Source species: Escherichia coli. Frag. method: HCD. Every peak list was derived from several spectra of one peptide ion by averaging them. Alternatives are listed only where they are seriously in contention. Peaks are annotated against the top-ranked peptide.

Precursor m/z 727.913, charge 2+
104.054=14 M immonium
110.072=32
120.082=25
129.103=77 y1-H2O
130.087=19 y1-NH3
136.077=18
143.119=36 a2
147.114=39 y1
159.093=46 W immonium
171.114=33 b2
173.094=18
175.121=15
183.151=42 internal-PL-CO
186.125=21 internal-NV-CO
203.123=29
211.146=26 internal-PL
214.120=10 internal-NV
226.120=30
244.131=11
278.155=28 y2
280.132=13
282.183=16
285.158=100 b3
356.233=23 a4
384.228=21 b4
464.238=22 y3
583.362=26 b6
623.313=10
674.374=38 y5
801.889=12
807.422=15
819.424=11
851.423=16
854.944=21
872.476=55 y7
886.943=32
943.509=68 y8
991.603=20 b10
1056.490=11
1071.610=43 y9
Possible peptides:
- GINVKAPTPLWMK: almost certain
Mods: none
Elemental formula: C68H111N17O16S
Monoisotopic mass: 1453.8115 Da
Explained intensity: 71%
Cleavages seen: 9 of 12
Source protein: Phenylalanine--tRNA ligase beta subunit (pheT, P07395)
Location: 223-235
Protein's organism: Escherichia coli
Stretches of unproven order: G1-I2, P7-T8, P9-L10